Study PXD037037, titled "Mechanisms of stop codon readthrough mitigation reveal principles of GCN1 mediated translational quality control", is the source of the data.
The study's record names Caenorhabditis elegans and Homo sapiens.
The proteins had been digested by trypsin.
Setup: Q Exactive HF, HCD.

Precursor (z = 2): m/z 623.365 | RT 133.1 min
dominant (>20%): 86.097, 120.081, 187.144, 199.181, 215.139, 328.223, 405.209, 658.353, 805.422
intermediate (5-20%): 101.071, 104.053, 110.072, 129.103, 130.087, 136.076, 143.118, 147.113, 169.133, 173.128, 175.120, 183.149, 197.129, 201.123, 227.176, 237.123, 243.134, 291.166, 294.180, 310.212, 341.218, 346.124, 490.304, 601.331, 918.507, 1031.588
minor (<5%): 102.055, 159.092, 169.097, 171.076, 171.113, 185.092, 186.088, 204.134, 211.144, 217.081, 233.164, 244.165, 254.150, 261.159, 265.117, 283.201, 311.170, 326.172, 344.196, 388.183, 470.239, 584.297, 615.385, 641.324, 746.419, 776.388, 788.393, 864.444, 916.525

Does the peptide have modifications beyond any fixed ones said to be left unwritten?
Nope.

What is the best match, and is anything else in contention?
TLLLFGPVNSGK, secure

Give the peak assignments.
86.097,L/I immonium
120.081,F immonium
129.103,y1-H2O+
130.087,y1-NH3+
147.113,y1+
187.144,a2+
197.129,b2-H2O+
199.181,internal LL-CO
204.134,y2+
215.139,b2+
227.176,internal LL
233.164,internal LF-CO
254.150,internal GPV
261.159,internal LF
291.166,y3+
310.212,b3-H2O+
311.170,internal PVN
328.223,b3+
388.183,y4-NH3+
405.209,y4+
601.331,y6+
641.324,y7-NH3+
658.353,y7+
788.393,y8-NH3+
805.422,y8+
918.507,y9+
1031.588,y10+